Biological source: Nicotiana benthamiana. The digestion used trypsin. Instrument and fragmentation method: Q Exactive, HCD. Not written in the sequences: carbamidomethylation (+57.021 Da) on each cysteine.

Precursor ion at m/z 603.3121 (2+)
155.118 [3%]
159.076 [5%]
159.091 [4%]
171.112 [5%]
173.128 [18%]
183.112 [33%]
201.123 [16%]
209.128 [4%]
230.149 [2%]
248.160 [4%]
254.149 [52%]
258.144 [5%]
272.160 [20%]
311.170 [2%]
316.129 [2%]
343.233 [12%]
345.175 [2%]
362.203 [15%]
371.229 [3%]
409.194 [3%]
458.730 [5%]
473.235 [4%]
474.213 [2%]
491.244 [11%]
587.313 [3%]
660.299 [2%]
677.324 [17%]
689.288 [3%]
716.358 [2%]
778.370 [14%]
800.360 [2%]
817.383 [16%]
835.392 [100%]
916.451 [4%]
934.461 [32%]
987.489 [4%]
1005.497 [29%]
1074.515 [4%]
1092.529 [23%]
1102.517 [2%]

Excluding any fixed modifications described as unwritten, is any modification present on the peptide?
No, none to report.

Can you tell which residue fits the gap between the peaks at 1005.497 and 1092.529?
The gap equals 87.032 and corresponds to serine (S), which has a residue mass of 87.032.

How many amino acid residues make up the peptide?
11 residues in total.

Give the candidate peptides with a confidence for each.
LSAVGTWENTK
Confidence in the match: 99%
Other contenders: none close

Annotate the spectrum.
159.076 internal SA, 159.091 immonium W, 171.112 internal AV, 173.128 a2, 183.112 b2-H2O, 201.123 b2, 230.149 y2-H2O, 248.160 y2, 254.149 b3-H2O, 258.144 internal SAV, 272.160 b3, 316.129 internal WE, 343.233 a4, 345.175 y3-NH3, 362.203 y3, 371.229 b4, 409.194 y7-H2O++, 458.730 y8-H2O++, 473.235 y4-H2O, 474.213 y4-NH3, 491.244 y4, 660.299 y5-NH3, 677.324 y5, 778.370 y6, 817.383 y7-H2O, 835.392 y7, 916.451 y8-H2O, 934.461 y8, 987.489 y9-H2O, 1005.497 y9, 1074.515 y10-H2O, 1092.529 y10

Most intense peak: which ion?
The peak at m/z 835.392 is the ion y7, which here means the last 7 residues (GTWENTK), charge 1+.

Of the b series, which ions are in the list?
b2, b3 and b4.

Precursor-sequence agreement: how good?
The theoretical value, m/z 603.3117, yields a relative error of +0.7 ppm.